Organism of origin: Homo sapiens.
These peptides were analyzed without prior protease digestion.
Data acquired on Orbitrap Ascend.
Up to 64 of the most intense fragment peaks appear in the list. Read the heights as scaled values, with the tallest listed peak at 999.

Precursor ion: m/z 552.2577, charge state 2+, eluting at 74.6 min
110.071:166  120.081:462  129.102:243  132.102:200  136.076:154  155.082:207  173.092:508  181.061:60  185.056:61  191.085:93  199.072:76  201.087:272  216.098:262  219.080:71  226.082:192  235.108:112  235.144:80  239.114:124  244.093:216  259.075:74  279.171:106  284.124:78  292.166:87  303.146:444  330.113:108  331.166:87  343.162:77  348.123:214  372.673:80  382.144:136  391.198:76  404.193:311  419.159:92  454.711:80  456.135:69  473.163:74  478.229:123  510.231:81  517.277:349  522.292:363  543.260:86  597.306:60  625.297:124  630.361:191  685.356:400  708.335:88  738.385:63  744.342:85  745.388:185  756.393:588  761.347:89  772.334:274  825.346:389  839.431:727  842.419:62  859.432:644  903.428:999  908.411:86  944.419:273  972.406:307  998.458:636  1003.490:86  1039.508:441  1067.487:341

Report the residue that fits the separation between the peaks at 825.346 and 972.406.
With a residue mass of 147.068, phenylalanine (F) matches the gap of 147.060.

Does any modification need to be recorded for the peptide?
Modified: yes (oxidation on M3).

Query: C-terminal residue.
Leucine or isoleucine (L/I)

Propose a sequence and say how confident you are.
AEM[+15.9949]AYKDFL
Estimated confidence: 0.99

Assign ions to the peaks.
y1 +L at 132.102 | y2 +F at 279.171 | y4 +KD at 522.292 | y5 +Y at 685.356 | y6 +A at 756.393 | y7 +M[+15.9949] at 903.428 | b2 +AE at 201.087 | b3 +M[+15.9949] at 348.123 | b4 +A at 419.159 | b7 +YKD at 825.346 | b8 +F at 972.406 | y6-H2O at 738.385 | y7-CH4SO at 839.431 | b3-CH4SO at 284.124 | b3-H2O at 330.113 | b7-CH4SO at 761.347 | b8-CH4SO at 908.411 | a2 at 173.092 | a8 at 944.419 | internal M[+15.9949]AY at 382.144 | internal KDF at 391.198 | internal AYKD at 478.229 | Imm-F at 120.081 | Imm-Y at 136.076
Probably mixed in: NENDIITHF [z=2] - b2 at 244.093 | y2 at 303.146 | y3 at 404.193 | b4 at 473.163 | y4 at 517.277 | y5 at 630.361 | y6 at 745.388 | y7 at 859.432